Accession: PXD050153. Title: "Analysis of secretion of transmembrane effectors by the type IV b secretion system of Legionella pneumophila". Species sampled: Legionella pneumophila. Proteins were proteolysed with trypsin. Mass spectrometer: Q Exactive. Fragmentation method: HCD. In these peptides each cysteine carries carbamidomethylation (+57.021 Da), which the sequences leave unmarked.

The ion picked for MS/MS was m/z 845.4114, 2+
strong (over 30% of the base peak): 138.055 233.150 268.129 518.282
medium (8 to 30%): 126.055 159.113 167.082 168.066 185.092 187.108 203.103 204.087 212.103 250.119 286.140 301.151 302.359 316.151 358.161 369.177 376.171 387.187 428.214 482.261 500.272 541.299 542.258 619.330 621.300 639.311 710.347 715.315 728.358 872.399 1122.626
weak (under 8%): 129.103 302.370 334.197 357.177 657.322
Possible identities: {"SVNPTSAAIDDTPSTTL": 0.99}
Calculated mass: 1688.8105 Da
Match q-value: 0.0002
Precursor neutral mass: 1688.808 Da
Order not shown by the fragments: S1-V2, P4-A7, I9-D11, P13-S14, T16-L17
Fragment ions: y2 233.150 | y3 334.197 | y5 518.282 | y6 619.330 | b2 187.108 | b3 301.151 | b7 657.322 | b8 728.358 | y5-H2O 500.272 | b7-H2O 639.311 | b8-H2O 710.347 | a2 159.113 | PS-H2O internal 167.082 | PS internal 185.092 | TT internal 203.103 | NP internal 212.103 | PTS-H2O internal 268.129 | PTS internal 286.140 | PTSA internal 357.177 | TPST internal 387.187 | PTSAA internal 428.214 | PTSAAI internal 541.299